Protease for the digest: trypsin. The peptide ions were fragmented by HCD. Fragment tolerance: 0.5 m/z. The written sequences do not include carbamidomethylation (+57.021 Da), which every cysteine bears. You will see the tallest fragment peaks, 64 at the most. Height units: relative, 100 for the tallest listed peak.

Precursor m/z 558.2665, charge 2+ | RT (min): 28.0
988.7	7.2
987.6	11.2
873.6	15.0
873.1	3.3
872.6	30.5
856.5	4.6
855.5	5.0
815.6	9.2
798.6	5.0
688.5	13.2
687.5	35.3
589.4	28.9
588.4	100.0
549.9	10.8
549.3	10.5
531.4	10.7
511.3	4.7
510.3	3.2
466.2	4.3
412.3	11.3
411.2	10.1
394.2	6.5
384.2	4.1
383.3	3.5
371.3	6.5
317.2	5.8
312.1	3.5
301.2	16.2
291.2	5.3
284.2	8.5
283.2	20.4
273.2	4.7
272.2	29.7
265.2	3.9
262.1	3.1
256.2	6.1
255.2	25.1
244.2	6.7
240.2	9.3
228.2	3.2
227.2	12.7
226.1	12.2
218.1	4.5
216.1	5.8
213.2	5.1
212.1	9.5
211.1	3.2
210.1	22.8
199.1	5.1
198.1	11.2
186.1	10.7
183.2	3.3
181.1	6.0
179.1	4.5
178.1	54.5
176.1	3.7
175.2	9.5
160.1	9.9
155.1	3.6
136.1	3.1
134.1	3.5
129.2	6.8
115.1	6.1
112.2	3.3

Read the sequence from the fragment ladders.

A neutral mass of 1114.518 Da follows from the precursor at m/z 558.2665 with charge 2+.

y ladder, read from the C-terminal end, beginning with water plus a proton (19.018):
y1 175.2: +156.2 = R
y2 272.2: +97.0 = P
y3 371.3: +99.1 = V
y4 531.4: +160.1 = C(+57.02)
y5 588.4: +57.0 = G
y6 687.5: +99.1 = V
y7 815.6: +128.1 = K/Q
y8 872.6: +57.0 = G
y9 987.6: +115.0 = D
Remaining mass between the last y ion and MH+: 127.9 = K/Q

The b ladder begins at 1.007 (a proton) and is read from the N-terminus:
b2 244.2: +243.2 = possibly D + K/Q, or E + N, or G + W, or R + S (order not shown)
b3 301.2: +57.0 = G

The sequence assigned to this spectrum is QDGQVGCVPR, and its computed mass is 1114.519 Da. These steps cannot tell K from Q.

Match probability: 99%
Peak labels: 175.2 is y1, 226.1 is b2-H2O, 227.2 is b2-NH3, 244.2 is b2, 255.2 is y2-NH3, 272.2 is y2, 283.2 is b3-H2O, 301.2 is b3, 371.3 is y3, 411.2 is b4-H2O, 412.3 is b4-NH3, 510.3 is b5-H2O, 511.3 is b5-NH3, 531.4 is y4, 549.3 is p-H2O++, 588.4 is y5, 589.4 is y5 isotope, 687.5 is y6, 688.5 is y6 isotope, 798.6 is y7-NH3, 815.6 is y7, 855.5 is y8-NH3, 872.6 is y8, 987.6 is y9, 988.7 is y9 isotope